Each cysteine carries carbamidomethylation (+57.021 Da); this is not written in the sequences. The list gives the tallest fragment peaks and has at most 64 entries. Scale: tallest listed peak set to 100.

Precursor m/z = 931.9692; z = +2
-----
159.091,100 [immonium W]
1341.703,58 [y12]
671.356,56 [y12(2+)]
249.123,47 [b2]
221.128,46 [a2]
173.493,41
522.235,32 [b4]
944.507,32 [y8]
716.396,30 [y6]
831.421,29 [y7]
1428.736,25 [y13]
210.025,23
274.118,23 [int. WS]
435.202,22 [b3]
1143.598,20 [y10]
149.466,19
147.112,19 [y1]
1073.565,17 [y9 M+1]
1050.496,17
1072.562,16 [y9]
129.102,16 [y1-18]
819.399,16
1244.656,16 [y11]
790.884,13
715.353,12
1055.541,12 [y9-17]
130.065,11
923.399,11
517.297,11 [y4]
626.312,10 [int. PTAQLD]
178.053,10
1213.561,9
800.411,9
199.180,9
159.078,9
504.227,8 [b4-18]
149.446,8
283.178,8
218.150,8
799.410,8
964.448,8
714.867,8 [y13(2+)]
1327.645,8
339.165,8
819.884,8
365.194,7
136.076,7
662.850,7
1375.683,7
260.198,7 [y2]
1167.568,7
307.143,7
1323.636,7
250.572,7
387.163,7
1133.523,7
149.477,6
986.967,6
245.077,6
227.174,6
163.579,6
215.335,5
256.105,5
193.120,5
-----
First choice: TFWSPTAQLDAQQEIK
Confidence: 0.99
Mods: none
Chemical formula: C84H127N21O27
Calculated mass: 1861.9210 Da
Matched intensity: 63%
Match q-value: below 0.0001
From protein: WD repeat-containing protein 41 (Wdr41, Q3UDP0)
Organism: Mus musculus
Residues the ladder does not order: T1-F2, A11-Q12, Q13-E14

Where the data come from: The sample is from Mus musculus. Cleavage enzyme: trypsin. Spectra from Orbitrap Fusion Lumos, fragmentation method HCD.